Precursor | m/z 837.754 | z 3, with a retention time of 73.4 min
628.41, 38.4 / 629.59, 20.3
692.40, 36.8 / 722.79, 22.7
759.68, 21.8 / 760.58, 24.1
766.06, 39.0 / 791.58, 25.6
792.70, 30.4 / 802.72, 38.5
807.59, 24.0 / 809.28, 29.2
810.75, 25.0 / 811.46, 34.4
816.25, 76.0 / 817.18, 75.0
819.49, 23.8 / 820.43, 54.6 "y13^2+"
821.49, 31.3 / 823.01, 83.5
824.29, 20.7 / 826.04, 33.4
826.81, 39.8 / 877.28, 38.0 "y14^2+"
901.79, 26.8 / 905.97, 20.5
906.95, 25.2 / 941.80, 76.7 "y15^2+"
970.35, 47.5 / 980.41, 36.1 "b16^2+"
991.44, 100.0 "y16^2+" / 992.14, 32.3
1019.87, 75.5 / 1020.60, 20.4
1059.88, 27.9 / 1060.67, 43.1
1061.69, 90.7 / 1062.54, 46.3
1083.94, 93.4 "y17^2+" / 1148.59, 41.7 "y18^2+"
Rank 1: TNEK(+58.01)VELQELNDRFANYIEK
ID confidence: unlikely, 30%
Neutral mass: 2510.240 Da

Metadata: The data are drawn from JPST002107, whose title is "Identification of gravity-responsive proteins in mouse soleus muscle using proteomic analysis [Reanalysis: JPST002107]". Sample from Mus musculus. Proteomic study of mouse soleus muscle under altered gravity (spaceflight, hypergravity and hindlimb unloading) to find gravity-responsive proteins linked to muscle and bone loss. Muscles from male C57BL/6J mice were analysed against matched controls, and soluble and insoluble protein fractions appear to have been measured separately. The proteins had been digested by trypsin. Instrument = LTQ Orbitrap Elite; fragmentation = CID. Fragment masses are of low resolution, good to about 0.5 m/z.